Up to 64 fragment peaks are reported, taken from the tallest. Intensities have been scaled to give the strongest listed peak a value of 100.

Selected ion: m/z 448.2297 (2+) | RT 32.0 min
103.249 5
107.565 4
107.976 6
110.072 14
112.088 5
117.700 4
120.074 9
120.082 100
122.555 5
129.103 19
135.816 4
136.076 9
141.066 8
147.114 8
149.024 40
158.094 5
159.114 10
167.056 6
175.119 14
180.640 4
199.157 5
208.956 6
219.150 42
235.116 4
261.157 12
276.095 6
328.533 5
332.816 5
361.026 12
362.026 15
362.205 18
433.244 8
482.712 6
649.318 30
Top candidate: FVSEATGGK
Posterior probability: 0.99
Modifications: none | Chemical formula: C39H62N10O14 | Error: +0.2 ppm | Intensity explained: 52% | Bond coverage: 5 of 8 | Source protein: ABC transporter, substrate-binding protein, family 7 (L490_4178, A0ABR4RIB3) | Position in protein: 58-66 | Protein's organism: Bordetella bronchiseptica
Assigned peaks:
103.249 5 n/a
107.565 4 n/a
107.976 6 n/a
110.072 14 n/a
112.088 5 n/a
117.700 4 n/a
120.074 9 n/a
120.082 100 imm F
122.555 5 n/a
129.103 19 y1-H2O+
135.816 4 n/a
136.076 9 n/a
141.066 8 n/a
147.114 8 y1+
149.024 40 n/a
158.094 5 n/a
159.114 10 n/a
167.056 6 n/a
175.119 14 n/a
180.640 4 n/a
199.157 5 n/a
208.956 6 n/a
219.150 42 a2+
235.116 4 n/a
261.157 12 y3+
276.095 6 n/a
328.533 5 n/a
332.816 5 n/a
361.026 12 n/a
362.026 15 n/a
362.205 18 y4+
433.244 8 y5+
482.712 6 n/a
649.318 30 y7+

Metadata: The sample was prepared from Bordetella bronchiseptica. Sample details: material: cells; medium: Stainer-Scholte medium. The peptides result from digestion with trypsin. Spectra from Q Exactive.